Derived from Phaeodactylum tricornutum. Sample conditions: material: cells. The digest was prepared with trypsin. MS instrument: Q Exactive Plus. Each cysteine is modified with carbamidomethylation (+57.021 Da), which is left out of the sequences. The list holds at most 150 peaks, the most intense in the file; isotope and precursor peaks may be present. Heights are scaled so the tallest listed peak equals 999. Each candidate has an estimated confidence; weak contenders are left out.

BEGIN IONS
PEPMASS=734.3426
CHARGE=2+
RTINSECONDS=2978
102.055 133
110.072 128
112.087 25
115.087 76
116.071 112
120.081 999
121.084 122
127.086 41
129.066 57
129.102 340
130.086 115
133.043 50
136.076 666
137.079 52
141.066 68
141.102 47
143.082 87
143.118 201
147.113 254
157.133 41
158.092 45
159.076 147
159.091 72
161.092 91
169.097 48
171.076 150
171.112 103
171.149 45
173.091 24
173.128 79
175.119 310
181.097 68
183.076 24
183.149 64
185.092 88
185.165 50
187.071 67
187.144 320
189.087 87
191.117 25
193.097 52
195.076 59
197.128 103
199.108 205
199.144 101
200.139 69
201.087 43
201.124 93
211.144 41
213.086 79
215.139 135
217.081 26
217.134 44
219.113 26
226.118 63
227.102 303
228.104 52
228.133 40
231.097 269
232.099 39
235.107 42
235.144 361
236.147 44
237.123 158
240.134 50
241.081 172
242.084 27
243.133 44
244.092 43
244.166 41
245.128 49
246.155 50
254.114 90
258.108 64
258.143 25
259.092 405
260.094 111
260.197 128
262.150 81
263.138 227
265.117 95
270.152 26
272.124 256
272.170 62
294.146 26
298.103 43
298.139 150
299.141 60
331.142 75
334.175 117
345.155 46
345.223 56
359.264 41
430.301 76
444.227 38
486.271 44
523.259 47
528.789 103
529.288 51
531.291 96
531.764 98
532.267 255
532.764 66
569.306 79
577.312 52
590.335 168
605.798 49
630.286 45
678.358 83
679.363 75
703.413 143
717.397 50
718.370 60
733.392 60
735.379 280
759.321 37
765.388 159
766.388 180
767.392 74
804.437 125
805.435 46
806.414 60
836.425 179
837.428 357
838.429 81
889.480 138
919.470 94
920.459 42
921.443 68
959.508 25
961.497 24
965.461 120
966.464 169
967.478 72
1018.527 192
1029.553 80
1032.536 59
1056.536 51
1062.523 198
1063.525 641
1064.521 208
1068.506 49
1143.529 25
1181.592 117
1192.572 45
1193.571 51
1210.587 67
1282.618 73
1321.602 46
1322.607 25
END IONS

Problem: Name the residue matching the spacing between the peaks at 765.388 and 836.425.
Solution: Here the gap is 71.037, a match for alanine (A) with its residue mass of 71.037.

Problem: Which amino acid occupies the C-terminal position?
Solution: Arginine, symbol R.

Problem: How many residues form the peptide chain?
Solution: The peptide is 13 residues long.

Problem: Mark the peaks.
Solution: 102.06 a1 | 112.09 immonium R-NH3 | 120.08 immonium F | 121.08 immonium F M+1 | 158.09 y1-NH3 | 175.12 y1 | 231.10 a2 | 232.10 a2 M+1 | 241.08 b2-H2O | 242.08 b2-H2O M+1 | 246.16 y2 | 259.09 b2 | 260.09 b2 M+1 | 298.14 PEA internal | 299.14 PEA internal M+1 | 345.22 y3 | 531.29 y5 | 531.76 y10^2 | 678.36 y6 | 765.39 y7 | 836.43 y8 | 965.46 y9 | 1062.52 y10 | 1192.57 y11-NH3 | 1193.57 y11-NH3 M+1 | 1321.60 y12-NH3 | 1322.61 y12-NH3 M+1

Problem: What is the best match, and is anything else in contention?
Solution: EEFPEASFGEVAR - very strong, 99%

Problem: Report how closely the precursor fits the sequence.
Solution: The calculated m/z comes out at 734.3412, for an error of +2.0 ppm.

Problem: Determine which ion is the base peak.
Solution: The identity of the m/z 120.081 peak is immonium F: the immonium ion of phenylalanine.